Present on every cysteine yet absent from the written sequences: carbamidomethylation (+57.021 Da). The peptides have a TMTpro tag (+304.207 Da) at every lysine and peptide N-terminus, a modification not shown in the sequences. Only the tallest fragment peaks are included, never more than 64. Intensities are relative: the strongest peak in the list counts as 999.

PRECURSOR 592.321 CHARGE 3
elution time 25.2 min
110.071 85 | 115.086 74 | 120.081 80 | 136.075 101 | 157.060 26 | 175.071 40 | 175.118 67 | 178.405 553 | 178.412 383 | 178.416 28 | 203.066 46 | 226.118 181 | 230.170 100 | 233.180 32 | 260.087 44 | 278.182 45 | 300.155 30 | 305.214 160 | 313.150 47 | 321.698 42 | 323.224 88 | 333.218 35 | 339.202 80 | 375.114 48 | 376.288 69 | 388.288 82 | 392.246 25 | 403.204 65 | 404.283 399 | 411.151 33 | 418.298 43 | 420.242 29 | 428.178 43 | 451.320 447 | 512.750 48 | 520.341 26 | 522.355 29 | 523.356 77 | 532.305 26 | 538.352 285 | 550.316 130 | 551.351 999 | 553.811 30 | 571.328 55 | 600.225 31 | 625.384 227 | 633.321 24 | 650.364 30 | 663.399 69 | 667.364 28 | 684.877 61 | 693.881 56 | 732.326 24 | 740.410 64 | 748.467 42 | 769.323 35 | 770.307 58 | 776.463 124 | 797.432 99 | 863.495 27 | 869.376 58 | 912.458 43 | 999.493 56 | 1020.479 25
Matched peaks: 120.081 -> imm F | 157.060 -> SS-H2O internal | 175.071 -> SS internal | 203.066 -> SD internal | 226.118 -> PQ internal | 260.087 -> SDG internal | 305.214 -> intact tag | 313.150 -> PQS internal | 375.114 -> SDGD internal | 376.288 -> a1 | 404.283 -> b1 | 428.178 -> PQSD internal | 451.320 -> y1 | 520.341 -> y2-H2O | 523.356 -> a2 | 538.352 -> y2 | 551.351 -> b2 | 600.225 -> PQSDGD internal | 625.384 -> y3 | 740.410 -> y4 | 748.467 -> a4 | 776.463 -> b4 | 797.432 -> y5 | 863.495 -> b5 | 912.458 -> y6 | 999.493 -> y7
Candidate: VFPQSDGDSSK
Reliability: 0.99
Modified residues: only the fixed ones
Calculated mass: 1773.9394 Da
Explained intensity: 57%
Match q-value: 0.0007
From protein: Heat shock 70 kDa protein 4L (HSPA4L, O95757)
Taxon: Homo sapiens
Precursor neutral mass: 1773.941 Da
Cleavage: one end was not made by the enzyme
Order taken from the database: P3-Q4

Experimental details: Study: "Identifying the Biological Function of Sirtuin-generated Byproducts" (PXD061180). The sample was prepared from Homo sapiens. Recorded for this sample: strain: HCT116; material: cell lysate; extract: soluble fraction after 48-58 °C heat gradient; multiplexed treatments: water control, O-acetyl-ADP-ribose, ADP-ribose, nicotinamide, NAD, AMP (1 mM each). Protein cleavage by trypsin. Instrument: Orbitrap Fusion Lumos (fragmentation by HCD).